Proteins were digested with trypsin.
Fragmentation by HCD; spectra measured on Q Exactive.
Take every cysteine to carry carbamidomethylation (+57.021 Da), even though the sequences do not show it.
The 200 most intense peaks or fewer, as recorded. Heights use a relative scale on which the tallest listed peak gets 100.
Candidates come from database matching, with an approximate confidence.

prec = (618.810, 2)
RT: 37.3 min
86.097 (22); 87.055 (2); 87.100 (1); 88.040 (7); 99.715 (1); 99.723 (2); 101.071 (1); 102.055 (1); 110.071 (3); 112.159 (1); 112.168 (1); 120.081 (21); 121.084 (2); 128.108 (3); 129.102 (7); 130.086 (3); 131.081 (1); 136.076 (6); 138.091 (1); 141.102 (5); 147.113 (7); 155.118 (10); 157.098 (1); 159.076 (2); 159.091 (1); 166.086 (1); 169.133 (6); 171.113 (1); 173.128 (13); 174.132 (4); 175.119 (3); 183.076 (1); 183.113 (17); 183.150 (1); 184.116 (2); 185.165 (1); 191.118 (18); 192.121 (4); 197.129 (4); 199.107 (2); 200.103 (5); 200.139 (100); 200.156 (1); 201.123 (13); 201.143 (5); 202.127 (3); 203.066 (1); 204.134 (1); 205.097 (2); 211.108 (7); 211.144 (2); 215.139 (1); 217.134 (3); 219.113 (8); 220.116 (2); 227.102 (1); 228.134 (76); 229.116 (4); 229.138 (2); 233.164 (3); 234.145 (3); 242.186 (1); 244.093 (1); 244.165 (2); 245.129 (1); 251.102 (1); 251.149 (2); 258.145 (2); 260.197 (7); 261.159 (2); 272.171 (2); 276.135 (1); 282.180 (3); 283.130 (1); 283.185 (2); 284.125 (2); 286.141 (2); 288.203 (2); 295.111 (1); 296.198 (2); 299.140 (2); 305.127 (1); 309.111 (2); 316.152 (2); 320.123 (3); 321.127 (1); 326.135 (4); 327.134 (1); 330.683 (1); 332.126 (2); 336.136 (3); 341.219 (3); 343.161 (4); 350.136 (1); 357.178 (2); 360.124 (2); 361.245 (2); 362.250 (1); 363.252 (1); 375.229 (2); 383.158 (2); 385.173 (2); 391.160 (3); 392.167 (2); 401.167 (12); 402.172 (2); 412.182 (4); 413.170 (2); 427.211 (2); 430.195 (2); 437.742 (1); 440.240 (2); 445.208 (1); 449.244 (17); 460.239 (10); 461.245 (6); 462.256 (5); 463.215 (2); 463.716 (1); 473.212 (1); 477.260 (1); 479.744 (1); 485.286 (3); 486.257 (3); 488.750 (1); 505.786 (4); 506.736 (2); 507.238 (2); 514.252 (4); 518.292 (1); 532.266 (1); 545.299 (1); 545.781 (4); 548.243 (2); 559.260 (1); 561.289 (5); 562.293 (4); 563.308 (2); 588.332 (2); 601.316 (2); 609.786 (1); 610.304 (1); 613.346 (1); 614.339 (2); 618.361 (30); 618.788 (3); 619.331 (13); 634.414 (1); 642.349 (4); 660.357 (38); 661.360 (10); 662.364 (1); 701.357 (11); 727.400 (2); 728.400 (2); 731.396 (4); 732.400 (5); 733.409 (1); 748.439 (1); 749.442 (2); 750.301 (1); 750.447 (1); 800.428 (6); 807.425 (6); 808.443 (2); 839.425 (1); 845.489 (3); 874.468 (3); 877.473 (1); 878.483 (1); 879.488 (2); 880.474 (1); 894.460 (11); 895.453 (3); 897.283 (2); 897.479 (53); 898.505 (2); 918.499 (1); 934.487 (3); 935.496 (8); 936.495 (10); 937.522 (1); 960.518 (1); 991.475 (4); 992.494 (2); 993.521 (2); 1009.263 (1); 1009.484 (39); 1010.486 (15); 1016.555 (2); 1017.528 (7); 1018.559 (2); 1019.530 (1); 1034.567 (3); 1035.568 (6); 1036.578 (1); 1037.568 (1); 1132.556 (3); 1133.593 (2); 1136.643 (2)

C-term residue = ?
That is lysine (K).

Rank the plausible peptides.
NIDSFPTSDLK
Confidence: very high, 99%

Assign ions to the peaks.
200.139 a2, 228.134 b2, 1009.484 y9, 660.357 y6, 86.097 immonium L/I, 120.081 immonium F, 1010.486 y9 iso1, 401.167 int PTSD, 894.460 y8, 661.360 y6 iso1, 260.197 y2, 147.113 y1, 211.108 b2-NH3, 129.102 y1-H2O, 88.040 immonium D, 807.425 y7, 201.143 a2 iso1, 462.256 y4, 642.349 y6-H2O, 343.161 b3, 514.252 int PTSDL, 991.475 y9-H2O, 412.182 b4-H2O, 326.135 b3-NH3, 130.086 y1-NH3, 217.134 int FP-CO, 563.308 y5, 199.107 int PT, 121.084 immonium F iso1, 286.141 int PTS, 430.195 b4, 402.172 int PTSD iso1, 87.055 a1, 332.126 int DSF-H2O, 316.152 int IDS, 229.138 b2 iso1, 413.170 b4-NH3, 245.129 int FP, 203.066 int DS, 242.186 y2-H2O, 662.364 y6 iso2, 171.113 int PT-CO, 87.100 immonium L/I iso1, 545.299 y5-H2O, 350.136 int DSF, 330.683 y6++
Probably mixed in: AFGDLAVTPESK, charge 2, m/z 617.82; its peaks: 219.113 b2, 234.145 y2, 276.135 b3, 391.160 b4, 460.239 y4, 561.289 y5, 731.396 y7